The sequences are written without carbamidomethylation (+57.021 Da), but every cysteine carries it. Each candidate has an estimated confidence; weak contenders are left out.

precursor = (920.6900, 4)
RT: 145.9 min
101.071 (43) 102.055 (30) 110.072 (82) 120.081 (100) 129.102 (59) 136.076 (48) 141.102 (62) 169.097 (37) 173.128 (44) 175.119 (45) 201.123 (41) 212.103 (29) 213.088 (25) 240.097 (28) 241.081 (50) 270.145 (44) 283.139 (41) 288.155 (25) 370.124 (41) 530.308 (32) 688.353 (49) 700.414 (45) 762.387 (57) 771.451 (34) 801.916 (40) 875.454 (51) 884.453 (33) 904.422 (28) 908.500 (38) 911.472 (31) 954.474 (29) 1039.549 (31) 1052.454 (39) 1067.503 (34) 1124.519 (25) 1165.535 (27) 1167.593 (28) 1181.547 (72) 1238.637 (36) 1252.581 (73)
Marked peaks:
imm(Q) 101.071
imm(E) 102.055
imm(H) 110.072
imm(F) 120.081
y1 175.119
y5 530.308
y13(2+) 688.353
y7 700.414
y8 771.451
y16(2+) 801.916
y17(2+) 875.454
y9 908.500
y19(2+) 954.474
y10 1039.549
y21-17(2+) 1067.503
y11 1167.593
y12 1238.637
Peptide: (ac)-QEELDAMTQALQEQDSAFGAVHAQMHAAVGQLGR
P(correct): 90%
Chemical formula: C154H243N47O54S2
Share of listed intensity explained: 44%
Protein's organism: Homo sapiens
Measured neutral mass: 3678.731 Da
Order taken from the database: Q1-D15, S16-A17, G19-V21, A28-V29, G30-G33

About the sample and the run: organism=Homo sapiens. Protein cleavage by trypsin. Fragmentation = HCD.